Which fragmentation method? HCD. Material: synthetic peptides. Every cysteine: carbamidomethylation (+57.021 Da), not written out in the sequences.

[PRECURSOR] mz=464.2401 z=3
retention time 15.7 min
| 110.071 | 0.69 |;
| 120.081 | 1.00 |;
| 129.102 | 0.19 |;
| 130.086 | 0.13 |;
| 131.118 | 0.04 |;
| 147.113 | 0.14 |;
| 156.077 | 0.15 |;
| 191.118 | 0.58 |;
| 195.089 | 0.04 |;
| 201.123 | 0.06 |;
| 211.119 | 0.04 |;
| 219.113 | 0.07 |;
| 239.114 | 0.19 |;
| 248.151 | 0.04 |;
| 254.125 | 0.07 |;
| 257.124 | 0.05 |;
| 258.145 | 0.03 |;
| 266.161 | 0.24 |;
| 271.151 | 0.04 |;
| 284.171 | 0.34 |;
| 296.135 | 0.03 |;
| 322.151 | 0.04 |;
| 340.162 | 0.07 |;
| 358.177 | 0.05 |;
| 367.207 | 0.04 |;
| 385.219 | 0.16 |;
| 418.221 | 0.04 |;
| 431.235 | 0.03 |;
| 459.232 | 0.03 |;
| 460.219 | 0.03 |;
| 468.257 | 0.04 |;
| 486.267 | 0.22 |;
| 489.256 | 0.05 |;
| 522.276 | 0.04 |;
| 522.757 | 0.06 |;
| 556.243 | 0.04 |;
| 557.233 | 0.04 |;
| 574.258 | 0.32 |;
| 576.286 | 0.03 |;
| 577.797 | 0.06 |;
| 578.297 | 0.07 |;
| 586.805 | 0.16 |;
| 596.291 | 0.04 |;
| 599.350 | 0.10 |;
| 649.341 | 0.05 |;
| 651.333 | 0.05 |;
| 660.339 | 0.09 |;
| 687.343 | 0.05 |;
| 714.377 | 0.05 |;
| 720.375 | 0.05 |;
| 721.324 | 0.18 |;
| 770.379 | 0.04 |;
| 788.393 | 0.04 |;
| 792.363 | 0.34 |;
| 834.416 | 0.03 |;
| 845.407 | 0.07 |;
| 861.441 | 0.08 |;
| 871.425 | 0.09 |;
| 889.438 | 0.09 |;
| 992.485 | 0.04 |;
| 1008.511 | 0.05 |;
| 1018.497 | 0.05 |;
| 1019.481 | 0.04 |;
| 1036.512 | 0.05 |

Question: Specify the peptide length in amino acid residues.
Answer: 12 amino acid residues.

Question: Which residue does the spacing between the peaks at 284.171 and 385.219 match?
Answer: Observed 101.048, residue mass 101.048, matched to threonine (T).

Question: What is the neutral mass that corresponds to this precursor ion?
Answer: 1389.698 Da. Working: subtract the proton mass 1.00728 from the m/z, then multiply by 3.

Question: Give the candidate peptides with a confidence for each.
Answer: AFNRSTDLTTHK, near certain

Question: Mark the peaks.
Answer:
110.071,immonium H
120.081,immonium F
129.102,y1-H2O
130.086,y1-NH3
147.113,y1
191.118,a2
211.119,int TH-CO
219.113,b2
239.114,int TH
266.161,y2-H2O
271.151,int NR
284.171,y2
322.151,int TTH-H2O
340.162,int TTH
367.207,y3-H2O
385.219,y3
418.221,int FNR
459.232,int NRST
468.257,y4-H2O
486.267,y4
489.256,b4
576.286,b5
577.797,y10-H2O(2+)
578.297,y10-NH3(2+)
586.805,y10(2+)
599.350,y5
651.333,y11-H2O(2+)
660.339,y11(2+)
714.377,y6
792.363,b7